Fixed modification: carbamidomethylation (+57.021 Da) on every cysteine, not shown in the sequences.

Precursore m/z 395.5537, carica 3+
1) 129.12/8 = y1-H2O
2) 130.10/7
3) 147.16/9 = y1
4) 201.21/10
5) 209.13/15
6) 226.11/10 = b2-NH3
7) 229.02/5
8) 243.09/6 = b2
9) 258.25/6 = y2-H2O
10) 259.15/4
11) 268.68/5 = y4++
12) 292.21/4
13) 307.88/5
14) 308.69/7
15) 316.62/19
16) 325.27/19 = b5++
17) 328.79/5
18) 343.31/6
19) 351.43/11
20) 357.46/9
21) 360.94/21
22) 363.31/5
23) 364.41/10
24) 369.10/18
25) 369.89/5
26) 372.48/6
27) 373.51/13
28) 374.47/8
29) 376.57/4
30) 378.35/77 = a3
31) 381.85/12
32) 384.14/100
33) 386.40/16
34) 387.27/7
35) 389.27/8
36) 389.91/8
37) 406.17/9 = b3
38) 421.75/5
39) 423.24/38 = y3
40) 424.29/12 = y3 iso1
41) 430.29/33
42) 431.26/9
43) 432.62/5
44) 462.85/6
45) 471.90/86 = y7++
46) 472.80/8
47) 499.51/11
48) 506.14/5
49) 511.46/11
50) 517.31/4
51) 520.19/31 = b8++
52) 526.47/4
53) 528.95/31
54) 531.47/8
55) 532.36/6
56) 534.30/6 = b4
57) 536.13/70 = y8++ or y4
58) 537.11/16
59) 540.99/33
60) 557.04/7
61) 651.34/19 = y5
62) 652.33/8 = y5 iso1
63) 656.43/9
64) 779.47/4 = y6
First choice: NKYKDLFEK
ID confidence: almost certain, 99%
Monoisotopic mass: 1183.6237 Da
Backbone bonds with an ion: 6 of 8
Observed mass: 1183.639 Da
Residues the ladder does not order: N1-K2, F7-E8

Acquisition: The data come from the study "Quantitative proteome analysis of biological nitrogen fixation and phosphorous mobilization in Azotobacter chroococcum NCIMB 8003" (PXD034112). The sample: organism: Azotobacter chroococcum; strain: NCIMB 8003; material: cells. enzyme=trypsin. Acquired on Orbitrap Fusion with CID. The fragment scans are low resolution (about ±0.5 m/z).